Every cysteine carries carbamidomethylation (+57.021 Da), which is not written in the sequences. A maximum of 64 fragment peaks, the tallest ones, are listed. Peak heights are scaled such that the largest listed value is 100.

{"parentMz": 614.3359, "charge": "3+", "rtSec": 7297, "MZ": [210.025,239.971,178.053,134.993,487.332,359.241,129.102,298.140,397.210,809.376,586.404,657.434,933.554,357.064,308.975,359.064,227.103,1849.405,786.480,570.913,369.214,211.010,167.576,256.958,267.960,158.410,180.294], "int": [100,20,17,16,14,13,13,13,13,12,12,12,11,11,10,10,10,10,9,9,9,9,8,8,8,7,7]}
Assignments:
* 359.241 = y3
* 487.332 = y4
* 586.404 = y5
* 657.434 = y6
* 786.480 = y7
* 933.554 = y8
* 809.376 = b8
ID: SPTHTVEGVFEAVKALR [90%]
Mods: none | Mass error: +0.9 ppm | Intensity explained: 21% | Bond coverage: 7 of 16 | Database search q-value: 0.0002 | Stretches of unproven order: S1-G8, A15-R17

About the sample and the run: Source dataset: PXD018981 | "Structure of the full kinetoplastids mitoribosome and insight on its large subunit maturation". Species listed for the study: Leishmania tarentolae and Trypanosoma cruzi cruzi. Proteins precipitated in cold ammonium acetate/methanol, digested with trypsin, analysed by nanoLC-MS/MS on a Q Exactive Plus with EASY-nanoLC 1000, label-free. The enzyme used for digestion was trypsin.